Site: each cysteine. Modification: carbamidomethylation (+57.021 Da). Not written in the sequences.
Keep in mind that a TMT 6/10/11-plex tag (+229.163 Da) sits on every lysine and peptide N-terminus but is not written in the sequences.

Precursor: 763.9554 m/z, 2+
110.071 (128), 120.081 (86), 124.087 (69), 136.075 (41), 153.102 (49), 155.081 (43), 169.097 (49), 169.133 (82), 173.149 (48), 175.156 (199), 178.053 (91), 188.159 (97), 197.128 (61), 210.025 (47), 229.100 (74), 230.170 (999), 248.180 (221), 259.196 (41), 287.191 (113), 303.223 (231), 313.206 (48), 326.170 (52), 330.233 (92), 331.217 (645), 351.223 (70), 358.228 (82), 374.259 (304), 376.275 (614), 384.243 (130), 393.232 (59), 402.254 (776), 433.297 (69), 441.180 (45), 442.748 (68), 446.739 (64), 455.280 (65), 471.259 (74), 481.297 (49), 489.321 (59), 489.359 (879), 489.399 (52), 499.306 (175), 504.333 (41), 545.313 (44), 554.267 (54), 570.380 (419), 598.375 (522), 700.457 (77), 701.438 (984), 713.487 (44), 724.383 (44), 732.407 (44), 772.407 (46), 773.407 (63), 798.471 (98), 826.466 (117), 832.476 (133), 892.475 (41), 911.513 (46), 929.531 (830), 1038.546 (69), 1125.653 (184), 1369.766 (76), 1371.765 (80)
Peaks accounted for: 376.275 y1 +K, 489.359 y2 +L, 701.438 y4 +PD, 832.476 y5 +M, 929.531 y6 +P, 1125.653 y8 +PV, 331.217 b1 +T, 402.254 b2 +A, 499.306 b3 +P, 598.375 b4 +V, 826.466 b6 +PM, 1038.546 b8 +PD, 911.513 y6-H2O, 384.243 b2-H2O, 481.297 b3-H2O, 303.223 a1, 374.259 a2, 570.380 a4, 798.471 a6, 169.097 internal AP, 169.133 internal PV-CO, 197.128 internal PV, 229.100 internal PM, 326.170 internal PDL, 441.180 internal PMPD, 554.267 internal PMPDL, 230.170 intact tag
Match: TAPVPMPDLK
Certainty: 99%
Modified residues: only the fixed ones; Molecular formula: C64[13C]8H121N13[15N]2O18S; Precursor mass error: +1.2 ppm; Intensity explained: 76%; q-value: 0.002; Taxon: Homo sapiens; Peptide ends: one end was not made by the enzyme; Order not fixed by the main ion series: P7-D8

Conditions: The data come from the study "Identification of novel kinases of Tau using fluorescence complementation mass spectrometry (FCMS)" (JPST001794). Sample species: Homo sapiens. Conditions of this sample: treatment: in vitro phosphorylation by ZAP70. Protease used: trypsin.